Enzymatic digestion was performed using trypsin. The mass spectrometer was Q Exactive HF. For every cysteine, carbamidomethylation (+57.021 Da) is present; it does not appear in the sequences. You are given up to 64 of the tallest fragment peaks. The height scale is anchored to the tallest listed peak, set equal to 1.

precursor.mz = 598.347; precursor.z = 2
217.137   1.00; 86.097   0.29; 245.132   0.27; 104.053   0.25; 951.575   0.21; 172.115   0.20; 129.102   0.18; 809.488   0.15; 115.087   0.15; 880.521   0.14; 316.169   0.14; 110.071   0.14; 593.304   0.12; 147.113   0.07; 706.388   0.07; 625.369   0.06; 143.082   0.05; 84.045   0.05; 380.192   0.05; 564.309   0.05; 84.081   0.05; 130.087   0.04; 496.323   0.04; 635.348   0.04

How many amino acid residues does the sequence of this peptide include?
It has 11 residues.

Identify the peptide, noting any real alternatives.
MLAAALEHIVK
Probability: 0.99

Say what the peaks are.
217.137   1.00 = a2; 86.097   0.29 = L/I immonium; 245.132   0.27 = b2; 104.053   0.25 = M immonium; 951.575   0.21 = ?; 172.115   0.20 = ?; 129.102   0.18 = y1-H2O; 809.488   0.15 = y7; 115.087   0.15 = internal AA-CO; 880.521   0.14 = y8; 316.169   0.14 = b3; 110.071   0.14 = H immonium; 593.304   0.12 = ?; 147.113   0.07 = y1; 706.388   0.07 = ?; 625.369   0.06 = y5; 143.082   0.05 = internal AA; 84.045   0.05 = E-H2O immonium; 380.192   0.05 = internal LEH; 564.309   0.05 = ?; 84.081   0.05 = K-NH3 immonium; 130.087   0.04 = y1-NH3; 496.323   0.04 = y4; 635.348   0.04 = ?

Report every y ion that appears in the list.
y1, y4, y5, y7 and y8.

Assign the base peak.
m/z 217.137 is a2: the first 2 residues (ML), charge 1+, minus CO.